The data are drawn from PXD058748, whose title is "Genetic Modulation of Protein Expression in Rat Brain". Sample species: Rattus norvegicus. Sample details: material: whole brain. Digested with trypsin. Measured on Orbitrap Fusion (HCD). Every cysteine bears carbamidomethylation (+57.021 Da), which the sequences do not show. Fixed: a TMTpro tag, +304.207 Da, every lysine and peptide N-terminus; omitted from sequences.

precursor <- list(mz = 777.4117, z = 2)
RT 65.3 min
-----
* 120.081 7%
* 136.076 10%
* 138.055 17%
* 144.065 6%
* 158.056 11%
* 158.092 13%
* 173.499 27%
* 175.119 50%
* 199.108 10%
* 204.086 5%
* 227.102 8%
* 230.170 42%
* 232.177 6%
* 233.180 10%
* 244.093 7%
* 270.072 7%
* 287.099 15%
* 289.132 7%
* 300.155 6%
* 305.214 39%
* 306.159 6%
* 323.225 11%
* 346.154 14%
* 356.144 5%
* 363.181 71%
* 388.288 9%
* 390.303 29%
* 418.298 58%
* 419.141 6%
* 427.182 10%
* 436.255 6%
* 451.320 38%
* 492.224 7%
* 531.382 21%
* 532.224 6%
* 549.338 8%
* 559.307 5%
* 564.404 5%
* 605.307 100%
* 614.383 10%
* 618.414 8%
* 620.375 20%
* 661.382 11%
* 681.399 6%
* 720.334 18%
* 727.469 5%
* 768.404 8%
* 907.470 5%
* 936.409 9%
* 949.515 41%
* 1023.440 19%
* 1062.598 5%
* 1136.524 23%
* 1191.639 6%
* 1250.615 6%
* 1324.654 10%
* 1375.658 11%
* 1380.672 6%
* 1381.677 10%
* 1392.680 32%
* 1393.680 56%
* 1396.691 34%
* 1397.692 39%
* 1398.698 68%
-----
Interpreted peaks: {"y1": 175.119, "y2": 306.159, "y3": 363.181, "y4": 492.224, "y5": 605.307, "y6": 720.334, "y8": 936.409, "y9": 1023.440, "y10": 1136.524, "b1": 418.298, "b2": 531.382, "b3": 618.414, "b6": 949.515, "b7": 1062.598, "b8": 1191.639, "y1-NH3": 158.092, "y2-NH3": 289.132, "y3-NH3": 346.154, "a1": 390.303, "precursor-H2O²⁺": 768.404, "int IEG": 300.155, "int SSED": 419.141, "tag ion": 305.214}
Candidates:
- LLSSEDIEGMR, probability 0.99
Theoretical neutral mass: 1552.8091 Da
Matched intensity: 48%
Bonds covered: 9 of 10
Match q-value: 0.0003
Stretches of unproven order: S4-E5